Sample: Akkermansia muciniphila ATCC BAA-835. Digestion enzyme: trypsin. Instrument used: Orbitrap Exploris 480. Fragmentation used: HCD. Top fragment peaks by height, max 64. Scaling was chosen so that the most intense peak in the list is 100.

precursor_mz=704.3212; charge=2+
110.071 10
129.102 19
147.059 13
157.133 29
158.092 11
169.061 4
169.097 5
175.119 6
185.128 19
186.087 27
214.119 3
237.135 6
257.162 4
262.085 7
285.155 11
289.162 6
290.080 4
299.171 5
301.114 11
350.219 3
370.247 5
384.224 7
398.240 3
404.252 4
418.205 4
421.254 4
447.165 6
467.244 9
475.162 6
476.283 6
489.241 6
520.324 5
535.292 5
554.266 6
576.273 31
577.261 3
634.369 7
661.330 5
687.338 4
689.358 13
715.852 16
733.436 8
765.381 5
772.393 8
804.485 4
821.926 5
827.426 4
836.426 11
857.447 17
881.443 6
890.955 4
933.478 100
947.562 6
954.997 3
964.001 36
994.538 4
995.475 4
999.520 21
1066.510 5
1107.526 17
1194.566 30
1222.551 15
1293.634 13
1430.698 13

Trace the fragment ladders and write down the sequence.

Precursor m/z 704.3212 at 2+ works out to 1406.628 Da neutral mass.

Reading the y ions from the C-terminus, with water plus a proton (19.018) as the start:
y1 175.119: +156.101 = R
y? 289.162: +114.043 = a mass that would fit N, or G + G
y? 418.205: +129.043 = E
y? 489.241: +71.036 = A
y? 576.273: +87.032 = S
y? 689.358: +113.085 = L/I
y? 836.426: +147.068 = F
y? 933.478: +97.052 = P
y? 1107.526: +174.048 = a gap that fits A + C, or S + S (order open)
y? 1222.551: +115.025 = D
Whole peptide (MH+) minus the last y ion: 185.08 = a gap that fits A + N, or G + Q (order open)

b ions in order from the N-terminus, measured from a proton (1.007):
b2 186.087: +185.080 = a gap that fits A + N, or G + Q (order open)
b3 301.114: +115.027 = D
b? 475.162: +174.048 = a gap that fits A + C, or S + S (order open)

Putting the steps together: <185.080>D<174.048>PFLSAE<114.043>R. This is not a full sequence. Read L as L or I.

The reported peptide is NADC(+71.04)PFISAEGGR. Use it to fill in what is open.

NA accounts for the 185.080 gap (calc. 185.080).
C(+71.04) accounts for the 174.048 gap (calc. 174.046).
GG accounts for the 114.043 gap (calc. 114.043).
Calculated mass 1406.625 Da; observed 1406.628 Da.

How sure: 0.90
Explained peaks: y1 +R = 175.119, y3 +GG = 289.162, y4 +E = 418.205, y5 +A = 489.241, y6 +S = 576.273, y7 +I = 689.358, y8 +F = 836.426, y9 +P = 933.478, y9^2 = 467.244, y10 +C(+71.04) = 1107.526, y10^2 = 554.266, y11 +D = 1222.551, b2 +NA = 186.087, b3 +D = 301.114, b4 +C(+71.04) = 475.162, b2-NH3 = 169.061, a2 = 158.092, a4 = 447.165, internal DC(+71.04)-CO = 262.085, internal DC(+71.04) = 290.080